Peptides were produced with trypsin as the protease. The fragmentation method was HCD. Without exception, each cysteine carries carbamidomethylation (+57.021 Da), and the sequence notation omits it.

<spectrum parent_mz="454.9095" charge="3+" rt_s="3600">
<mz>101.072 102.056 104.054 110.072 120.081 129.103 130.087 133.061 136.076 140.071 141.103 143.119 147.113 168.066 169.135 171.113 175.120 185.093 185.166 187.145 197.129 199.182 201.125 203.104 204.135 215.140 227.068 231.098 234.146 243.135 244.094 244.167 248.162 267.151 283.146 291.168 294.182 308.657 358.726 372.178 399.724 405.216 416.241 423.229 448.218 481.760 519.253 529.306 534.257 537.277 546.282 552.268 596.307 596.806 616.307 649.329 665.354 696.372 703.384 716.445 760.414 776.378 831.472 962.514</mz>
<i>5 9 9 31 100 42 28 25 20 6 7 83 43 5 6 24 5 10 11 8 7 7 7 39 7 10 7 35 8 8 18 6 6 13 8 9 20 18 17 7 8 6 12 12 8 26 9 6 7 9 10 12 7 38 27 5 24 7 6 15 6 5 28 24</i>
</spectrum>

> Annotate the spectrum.
147.113 y1, 234.146 y2, 291.168 y3, 716.445 y7, 358.726 y7(2+), 831.472 y8, 416.241 y8(2+), 962.514 y9, 481.760 y9(2+), 546.282 y10(2+), 596.806 y11(2+), 171.113 b2, 129.103 y1-H2O, 130.087 y1-NH3, 537.277 y10-H2O(2+), 143.119 a2, 244.167 a3, 102.056 immonium E, 104.054 immonium M

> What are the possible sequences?
AVTEMN[Deamidated]GRIVGSK - 0.99